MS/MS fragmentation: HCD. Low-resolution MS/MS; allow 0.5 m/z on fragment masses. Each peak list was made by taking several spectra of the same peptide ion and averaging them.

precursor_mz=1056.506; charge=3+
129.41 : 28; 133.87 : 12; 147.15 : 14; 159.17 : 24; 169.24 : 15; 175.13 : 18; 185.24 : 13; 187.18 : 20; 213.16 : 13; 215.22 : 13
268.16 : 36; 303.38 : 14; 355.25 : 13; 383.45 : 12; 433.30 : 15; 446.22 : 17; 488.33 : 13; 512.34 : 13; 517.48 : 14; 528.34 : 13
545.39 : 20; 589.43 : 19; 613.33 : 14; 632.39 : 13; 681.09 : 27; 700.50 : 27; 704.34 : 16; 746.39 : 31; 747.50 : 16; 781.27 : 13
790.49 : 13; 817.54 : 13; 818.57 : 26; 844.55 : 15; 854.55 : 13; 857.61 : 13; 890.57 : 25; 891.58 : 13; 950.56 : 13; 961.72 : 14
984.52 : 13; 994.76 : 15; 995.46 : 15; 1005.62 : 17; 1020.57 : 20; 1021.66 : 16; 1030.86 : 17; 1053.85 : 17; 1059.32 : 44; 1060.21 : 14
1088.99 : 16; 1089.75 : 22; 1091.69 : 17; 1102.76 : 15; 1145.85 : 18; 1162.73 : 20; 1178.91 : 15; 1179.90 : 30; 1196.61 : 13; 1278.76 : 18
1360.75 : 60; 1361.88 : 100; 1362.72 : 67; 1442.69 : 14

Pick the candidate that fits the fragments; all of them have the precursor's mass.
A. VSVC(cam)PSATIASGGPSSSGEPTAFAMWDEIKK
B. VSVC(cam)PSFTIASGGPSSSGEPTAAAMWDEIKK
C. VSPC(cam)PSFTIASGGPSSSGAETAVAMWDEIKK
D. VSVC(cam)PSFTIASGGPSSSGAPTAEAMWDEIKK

B = VSVC(cam)PSFTIASGGPSSSGEPTAAAMWDEIKK. Compare the matched b and y ions: 9 for A, 16 for B, 12 for C and 13 for D.

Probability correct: 99%
Peak annotations: 1361.88 y27++, 1360.75 y12 or b14, 268.16 b3-H2O, 681.09 y12++ or b14++, 818.57 y6, 159.17 imm W, 1162.73 y10, 1020.57 y8, 187.18 b2, 545.39 y15+++, 1145.85 y23++, 446.22 b4, 1091.69 y9, 1053.85 y21++, 1021.66 y8 M+1, 1088.99 y22++, 994.76 b21-H2O++ or y29+++, 169.24 b2-H2O, 961.72 y28+++, 517.48 y4, 147.15 y1, 817.54 y15++, 632.39 y5